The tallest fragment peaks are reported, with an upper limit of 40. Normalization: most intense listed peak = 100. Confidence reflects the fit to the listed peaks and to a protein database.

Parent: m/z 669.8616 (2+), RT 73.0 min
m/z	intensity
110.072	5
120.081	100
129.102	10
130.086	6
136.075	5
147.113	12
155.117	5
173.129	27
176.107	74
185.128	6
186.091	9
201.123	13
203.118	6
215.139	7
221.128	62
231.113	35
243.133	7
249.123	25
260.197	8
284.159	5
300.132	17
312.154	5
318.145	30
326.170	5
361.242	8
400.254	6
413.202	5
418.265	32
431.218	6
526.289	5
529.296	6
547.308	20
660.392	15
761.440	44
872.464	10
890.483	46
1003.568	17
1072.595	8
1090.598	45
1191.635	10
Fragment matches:
| m/z | ion |
|---|---|
| 147.113 | y1 |
| 260.197 | y2 |
| 361.242 | y3 |
| 418.265 | y4 |
| 547.308 | y5 |
| 660.392 | y6 |
| 761.440 | y7 |
| 890.483 | y8 |
| 1003.568 | y9 |
| 1090.598 | y10 |
| 1191.635 | y11 |
| 249.123 | b2 |
| 129.102 | y1-H2O |
| 130.086 | y1-NH3 |
| 400.254 | y4-H2O |
| 529.296 | y5-H2O |
| 872.464 | y8-H2O |
| 1072.595 | y10-H2O |
| 231.113 | b2-H2O |
| 318.145 | b3-H2O |
| 221.128 | a2 |
| 173.129 | int. SL-CO |
| 201.123 | int. SL |
| 215.139 | int. TL |
| 243.133 | int. LE |
| 120.081 | Imm-F |
Possible identities:
  FTSLETLEGTLK (very high)
Modifications: none
Formula: C60H99N13O21
Calculated mass: 1337.7078 Da
Matched intensity: 80%
Source protein: Uncharacterized protein (DPMN_105037, A0A9D4HGB3)
Species: Dreissena polymorpha
Measured neutral mass: 1337.709 Da

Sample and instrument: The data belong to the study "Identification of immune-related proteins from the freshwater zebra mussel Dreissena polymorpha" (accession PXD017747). The sample originates from Dreissena polymorpha. Proteolysis was carried out with trypsin. The instrument used was Q Exactive HF.